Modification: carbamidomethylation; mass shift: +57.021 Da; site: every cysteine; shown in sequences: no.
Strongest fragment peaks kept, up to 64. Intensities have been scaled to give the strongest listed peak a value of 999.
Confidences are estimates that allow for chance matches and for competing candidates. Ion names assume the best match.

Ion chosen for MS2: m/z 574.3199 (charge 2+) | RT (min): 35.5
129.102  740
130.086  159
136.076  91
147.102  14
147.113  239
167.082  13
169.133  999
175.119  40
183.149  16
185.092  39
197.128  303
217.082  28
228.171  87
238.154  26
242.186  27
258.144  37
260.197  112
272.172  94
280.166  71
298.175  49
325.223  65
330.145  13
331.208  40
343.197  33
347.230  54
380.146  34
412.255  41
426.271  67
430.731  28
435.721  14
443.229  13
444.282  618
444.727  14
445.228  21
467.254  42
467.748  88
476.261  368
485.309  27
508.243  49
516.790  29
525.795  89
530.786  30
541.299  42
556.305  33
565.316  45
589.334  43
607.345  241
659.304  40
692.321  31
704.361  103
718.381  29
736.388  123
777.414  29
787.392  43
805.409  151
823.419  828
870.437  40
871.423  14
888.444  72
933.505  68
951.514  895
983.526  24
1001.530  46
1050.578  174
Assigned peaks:
129.10,y1-H2O
130.09,y1-NH3
136.08,immonium Y
147.11,y1
167.08,internal PS-H2O
169.13,a2
185.09,internal PS
197.13,b2
217.08,internal SE
228.17,internal VK
242.19,y2-H2O
260.20,y2
280.17,internal PSI-H2O
298.18,internal PSI
325.22,b3
347.23,y3
380.15,internal SEY
412.26,b4
426.27,y4-H2O
435.72,b8-H2O 2+
444.28,y4
444.73,b8 2+
467.25,y8-H2O 2+
467.75,y8-NH3 2+
476.26,y8 2+
508.24,internal KSEY
516.79,y9-H2O 2+
525.80,y9 2+
541.30,b5
565.32,parent-H2O 2+
589.33,y5-H2O
607.35,y5
704.36,b6
718.38,y6-H2O
736.39,y6
805.41,y7-H2O
823.42,y7
870.44,b8-H2O
871.42,b8-NH3
888.44,b8
933.51,y8-H2O
951.51,y8
983.53,b9-H2O
1001.53,b9
1050.58,y9
Peptide: PVKSEYPSIK [high]
Mods: none | Formula: C53H86N12O16 | Precursor error: -2.8 ppm | Intensity explained: 92% | Bonds covered: 9 of 9 | Protein: NPC intracellular cholesterol transporter 2 (NPC2, P61916) | Species: Homo sapiens | Precursor neutral mass: 1146.625 Da | Order not shown by the fragments: none

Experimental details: Sample origin: Homo sapiens. Fragmentation = HCD.